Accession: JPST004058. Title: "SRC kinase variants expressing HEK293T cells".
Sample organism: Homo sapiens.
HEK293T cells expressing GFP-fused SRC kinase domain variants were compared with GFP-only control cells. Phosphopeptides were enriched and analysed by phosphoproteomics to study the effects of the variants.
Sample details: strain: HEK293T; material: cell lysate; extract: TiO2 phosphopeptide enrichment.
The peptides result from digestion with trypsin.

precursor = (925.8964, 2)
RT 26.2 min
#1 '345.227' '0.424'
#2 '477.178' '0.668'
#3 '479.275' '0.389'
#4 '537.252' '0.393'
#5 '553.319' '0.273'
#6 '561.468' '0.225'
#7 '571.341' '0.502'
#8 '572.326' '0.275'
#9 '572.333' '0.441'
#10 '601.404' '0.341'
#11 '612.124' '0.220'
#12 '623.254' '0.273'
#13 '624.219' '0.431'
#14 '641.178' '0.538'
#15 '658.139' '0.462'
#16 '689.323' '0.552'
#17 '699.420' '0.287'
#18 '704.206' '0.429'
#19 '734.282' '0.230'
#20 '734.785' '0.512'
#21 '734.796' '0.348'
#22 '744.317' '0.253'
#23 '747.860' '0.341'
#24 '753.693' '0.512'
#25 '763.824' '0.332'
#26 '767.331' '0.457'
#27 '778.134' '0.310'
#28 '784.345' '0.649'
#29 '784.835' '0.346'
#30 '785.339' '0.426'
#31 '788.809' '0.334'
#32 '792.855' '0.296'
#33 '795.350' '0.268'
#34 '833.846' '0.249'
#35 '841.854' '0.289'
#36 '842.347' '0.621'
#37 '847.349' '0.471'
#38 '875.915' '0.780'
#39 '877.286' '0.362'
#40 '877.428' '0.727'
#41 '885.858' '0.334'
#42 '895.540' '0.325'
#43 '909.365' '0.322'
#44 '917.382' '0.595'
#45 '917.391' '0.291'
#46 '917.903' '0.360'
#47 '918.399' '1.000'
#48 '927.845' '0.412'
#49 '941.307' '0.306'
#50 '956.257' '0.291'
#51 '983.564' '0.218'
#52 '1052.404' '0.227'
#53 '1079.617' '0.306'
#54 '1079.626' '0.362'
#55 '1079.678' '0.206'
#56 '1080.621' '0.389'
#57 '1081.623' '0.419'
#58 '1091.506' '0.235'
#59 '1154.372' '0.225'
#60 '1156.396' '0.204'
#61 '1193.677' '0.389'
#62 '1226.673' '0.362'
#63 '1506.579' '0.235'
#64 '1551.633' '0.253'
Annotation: 345.227 is y3+; 699.420 is y6+; 895.540 is y8+; 1079.617 is y10+; 1193.677 is y11+; 658.139 is b4+; 956.257 is b7+; 1506.579 is b12+; 553.319 is y5-H2O+; 917.382 is precursor-NH3++; 1080.621 is y10+ 13C; 1081.623 is y10+ 13C2
Possible sequences: {"NY(ph)GY(ph)NPSPVKPEGLR": "90%"}
Modifications: phosphorylation on Y2 and phosphorylation on Y4 | Calculated mass: 1849.7801 Da | Precursor error: -1.0 ppm | Backbone bonds with an ion: 5 of 14 | Protein: Histone-lysine N-methyltransferase SETDB1 (SETDB1, Q15047) | Measured neutral mass: 1849.778 Da | Order taken from the database: N1-Y4, P6-S7, P8-V9, K10-E12, G13-R15